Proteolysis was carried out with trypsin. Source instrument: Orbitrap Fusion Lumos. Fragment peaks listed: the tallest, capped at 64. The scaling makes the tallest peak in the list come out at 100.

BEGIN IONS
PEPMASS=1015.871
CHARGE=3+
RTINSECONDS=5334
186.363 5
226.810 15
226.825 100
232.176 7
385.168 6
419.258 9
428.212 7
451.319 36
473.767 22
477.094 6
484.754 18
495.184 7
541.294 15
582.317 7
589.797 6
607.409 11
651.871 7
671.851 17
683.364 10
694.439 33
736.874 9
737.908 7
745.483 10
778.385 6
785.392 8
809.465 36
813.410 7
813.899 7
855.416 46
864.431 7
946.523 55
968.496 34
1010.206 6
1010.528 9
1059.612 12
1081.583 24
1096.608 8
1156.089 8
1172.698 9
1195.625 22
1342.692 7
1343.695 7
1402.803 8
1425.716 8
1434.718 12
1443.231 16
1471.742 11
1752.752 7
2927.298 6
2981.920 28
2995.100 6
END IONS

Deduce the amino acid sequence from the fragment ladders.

The neutral mass calculated from the precursor m/z 1015.871 and charge 3+ is 3044.591 Da.

We read the y series from the C-terminus, starting from water plus a proton (19.018):
y1 451.319: +432.301 = K(+304.21)
y? 607.409: +156.090 = possibly R, or G + V (order not shown)
y? 694.439: +87.030 = S
y? 809.465: +115.026 = D
y? 946.523: +137.058 = H
y? 1059.612: +113.089 = L/I
y? 1172.698: +113.086 = L/I
y? 1402.803: +230.105 = possibly E + T, or M + V (order not shown)
The whole peptide (MH+) lies 1642.80 above the last y ion, matching an unresolved gap

The b ladder begins at 1.007 (a proton) and is read from the N-terminus:
b1 419.258: +418.251 = N with the terminal +304.21
b2 582.317: +163.059 = Y
b3 683.364: +101.047 = T
b5 855.416: +172.052 = possibly D + G (order not shown)
b6 968.496: +113.080 = L/I
b7 1081.583: +113.087 = L/I
b8 1195.625: +114.042 = N
b9 1342.692: +147.067 = F
b10 1471.742: +129.050 = E

Joining the ladders at b 1471.742 and y 1402.803: 172.06 = possibly D + G (order not shown)

That gives [+304.2071]-NYT<gap 172.052>LLNFE<gap 172.06><gap 230.105>LLHDS<gap 156.090>K[+304.2071]; these steps do not settle the rest. Each L may be isoleucine.

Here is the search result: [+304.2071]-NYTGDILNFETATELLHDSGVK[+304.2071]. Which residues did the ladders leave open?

GD weighs 172.048, for the gap of 172.052.
TA weighs 172.085, for the gap of 172.06.
TE weighs 230.090, for the gap of 230.105.
GV weighs 156.090, for the gap of 156.090.
The whole peptide comes to 3044.595 Da, against 3044.591 measured.

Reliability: 99%
Matched peaks: 451.32 (y(1)), 607.41 (y(3)), 694.44 (y(4)), 809.47 (y(5)), 946.52 (y(6)), 473.77 (y(6)(2+)), 1059.61 (y(7)), 1172.70 (y(8)), 1402.80 (y(10)), 419.26 (b(1)), 582.32 (b(2)), 683.36 (b(3)), 855.42 (b(5)), 968.50 (b(6)), 1081.58 (b(7)), 1195.63 (b(8)), 1342.69 (b(9)), 1471.74 (b(10)), 1010.21 (precursor-17(3+)), 1343.70 (b(9) M+1)